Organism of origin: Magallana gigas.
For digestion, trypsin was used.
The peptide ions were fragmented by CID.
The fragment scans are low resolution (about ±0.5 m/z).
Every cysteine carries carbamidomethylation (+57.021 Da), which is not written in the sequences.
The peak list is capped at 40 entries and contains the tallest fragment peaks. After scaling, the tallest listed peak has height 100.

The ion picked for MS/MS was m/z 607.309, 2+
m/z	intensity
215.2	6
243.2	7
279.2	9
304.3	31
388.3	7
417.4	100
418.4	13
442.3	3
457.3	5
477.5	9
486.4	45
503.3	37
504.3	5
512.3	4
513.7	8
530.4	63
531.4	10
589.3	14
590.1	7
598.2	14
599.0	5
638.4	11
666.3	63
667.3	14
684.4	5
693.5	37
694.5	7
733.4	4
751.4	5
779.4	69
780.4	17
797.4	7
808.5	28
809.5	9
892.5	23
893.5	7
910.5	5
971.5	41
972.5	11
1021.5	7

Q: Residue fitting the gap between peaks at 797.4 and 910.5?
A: They sit 113.1 apart, and that matches leucine or isoleucine (L/I) (residue mass 113.1).

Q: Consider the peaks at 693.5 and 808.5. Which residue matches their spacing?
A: Spacing 115.0 -> aspartate (D), residue mass 115.0.

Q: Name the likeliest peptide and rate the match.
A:
  EIYDYILER: confident

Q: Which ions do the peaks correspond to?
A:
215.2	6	a(2)
243.2	7	b(2)
279.2	9	unassigned
304.3	31	y(2)
388.3	7	b(3)-H2O
417.4	100	y(3)
418.4	13	y(3) isotope
442.3	3	unassigned
457.3	5	unassigned
477.5	9	y(7)-H2O^2
486.4	45	y(7)^2
503.3	37	b(4)-H2O
504.3	5	unassigned
512.3	4	y(4)-H2O
513.7	8	unassigned
530.4	63	y(4)
531.4	10	y(4) isotope
589.3	14	unassigned
590.1	7	unassigned
598.2	14	p-H2O^2
599.0	5	unassigned
638.4	11	unassigned
666.3	63	b(5)-H2O
667.3	14	b(5)-H2O isotope
684.4	5	b(5)
693.5	37	y(5)
694.5	7	y(5) isotope
733.4	4	unassigned
751.4	5	unassigned
779.4	69	b(6)-H2O
780.4	17	b(6)-H2O isotope
797.4	7	b(6)
808.5	28	y(6)
809.5	9	y(6) isotope
892.5	23	b(7)-H2O
893.5	7	b(7)-H2O isotope
910.5	5	b(7)
971.5	41	y(7)
972.5	11	y(7) isotope
1021.5	7	b(8)-H2O

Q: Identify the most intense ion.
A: m/z 417.4 is y(3): the last 3 residues (LER), charge 1+.

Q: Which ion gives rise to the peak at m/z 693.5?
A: The peak at m/z 693.5 comes from y(5), that is, the last 5 residues (YILER), charge 1+.

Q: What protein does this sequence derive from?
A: 28S ribosomal protein S22, mitochondrial (A0A8W8MUT8), residues 234 to 242 (other genes whose proteins hold it: 2).